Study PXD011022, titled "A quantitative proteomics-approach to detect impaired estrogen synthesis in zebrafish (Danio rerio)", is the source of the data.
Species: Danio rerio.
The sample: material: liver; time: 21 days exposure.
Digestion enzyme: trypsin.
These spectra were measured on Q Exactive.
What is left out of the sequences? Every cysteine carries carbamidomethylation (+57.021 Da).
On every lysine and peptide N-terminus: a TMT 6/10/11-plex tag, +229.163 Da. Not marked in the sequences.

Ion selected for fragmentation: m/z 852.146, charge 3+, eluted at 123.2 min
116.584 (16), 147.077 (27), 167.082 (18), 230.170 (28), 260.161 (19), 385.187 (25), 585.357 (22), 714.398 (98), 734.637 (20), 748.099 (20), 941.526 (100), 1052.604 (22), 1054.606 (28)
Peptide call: NLQEINLPSSLIDLPGFTILQ (confidence 90%)
PTMs: only the fixed ones
Calculated monoisotopic mass: 2553.4257 Da
Backbone bonds with an ion: 6 of 20
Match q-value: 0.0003
Species: Danio rerio
Neutral mass: 2553.416 Da
Termini: one end was not made by the enzyme
Order not shown by the fragments: N1-Q3, I5-N6, P8-I19
Peak annotations:
- 147.077: y1
- 260.161: y2
- 585.357: b3
- 714.398: b4
- 941.526: b6
- 1054.606: b7
- 230.170: tag ion